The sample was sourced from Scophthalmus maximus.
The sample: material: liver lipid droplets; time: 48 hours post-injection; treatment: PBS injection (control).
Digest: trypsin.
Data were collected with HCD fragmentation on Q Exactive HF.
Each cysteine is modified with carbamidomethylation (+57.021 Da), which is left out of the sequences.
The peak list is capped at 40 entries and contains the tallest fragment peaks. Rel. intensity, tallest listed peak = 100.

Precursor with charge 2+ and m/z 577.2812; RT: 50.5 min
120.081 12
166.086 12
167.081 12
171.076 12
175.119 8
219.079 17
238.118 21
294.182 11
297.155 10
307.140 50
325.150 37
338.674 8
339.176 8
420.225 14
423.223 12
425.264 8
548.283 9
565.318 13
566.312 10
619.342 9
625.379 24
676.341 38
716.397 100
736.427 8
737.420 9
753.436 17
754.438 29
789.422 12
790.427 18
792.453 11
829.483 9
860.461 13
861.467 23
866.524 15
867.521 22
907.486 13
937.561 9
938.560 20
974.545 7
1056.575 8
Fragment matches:
120.081	immonium F
219.079	a2
294.182	y2
792.453	y8
907.486	y9
Top candidate: DMDGAVTGLFK
Certainty: 0.90
Precursor error: -0.6 ppm; Bond coverage: 3 of 10
Probable co-eluting peptide: RLDYQIALQSLHLR, charge 3, m/z 576.00; its peaks: y1 175.119, y3 425.264, b4 548.283, y5 625.379, b5 676.341, y6 753.436, b6 789.422, b7 860.461, y7 866.524, y8 937.561